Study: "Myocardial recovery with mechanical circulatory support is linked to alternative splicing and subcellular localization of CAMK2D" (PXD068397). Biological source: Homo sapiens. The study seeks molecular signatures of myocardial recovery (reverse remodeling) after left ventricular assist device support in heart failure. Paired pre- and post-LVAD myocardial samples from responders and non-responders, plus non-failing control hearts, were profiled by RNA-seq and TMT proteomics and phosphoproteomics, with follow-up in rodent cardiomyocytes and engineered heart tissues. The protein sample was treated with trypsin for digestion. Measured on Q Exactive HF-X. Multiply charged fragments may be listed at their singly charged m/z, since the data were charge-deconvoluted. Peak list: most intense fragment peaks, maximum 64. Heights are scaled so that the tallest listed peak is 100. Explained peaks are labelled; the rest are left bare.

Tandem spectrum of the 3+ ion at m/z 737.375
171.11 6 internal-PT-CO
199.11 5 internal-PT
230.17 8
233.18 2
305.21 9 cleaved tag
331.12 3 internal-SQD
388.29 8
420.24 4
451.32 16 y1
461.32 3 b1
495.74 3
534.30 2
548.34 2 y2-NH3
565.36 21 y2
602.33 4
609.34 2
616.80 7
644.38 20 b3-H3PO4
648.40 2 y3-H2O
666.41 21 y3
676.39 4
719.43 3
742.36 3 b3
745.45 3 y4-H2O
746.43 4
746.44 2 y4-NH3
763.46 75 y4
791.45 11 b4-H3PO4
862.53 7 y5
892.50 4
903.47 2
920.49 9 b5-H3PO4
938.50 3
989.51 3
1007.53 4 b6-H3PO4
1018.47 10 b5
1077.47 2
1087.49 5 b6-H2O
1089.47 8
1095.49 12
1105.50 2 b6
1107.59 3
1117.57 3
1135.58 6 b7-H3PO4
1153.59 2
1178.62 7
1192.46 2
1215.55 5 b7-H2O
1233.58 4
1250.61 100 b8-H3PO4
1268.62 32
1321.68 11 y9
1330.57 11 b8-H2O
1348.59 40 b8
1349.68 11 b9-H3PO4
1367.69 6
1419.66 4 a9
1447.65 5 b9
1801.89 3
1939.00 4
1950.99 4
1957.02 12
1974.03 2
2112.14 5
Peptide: [TMTpro]-RNS[Phospho]FESQDVPTNK[TMTpro] (90%)
Modifications: a TMTpro tag on the N-terminus, phosphorylation on S3 and a TMTpro tag on K13 | Monoisotopic mass: 2209.1026 Da | Backbone bonds with an ion: 10 of 12 | Precursor neutral mass: 2209.103 Da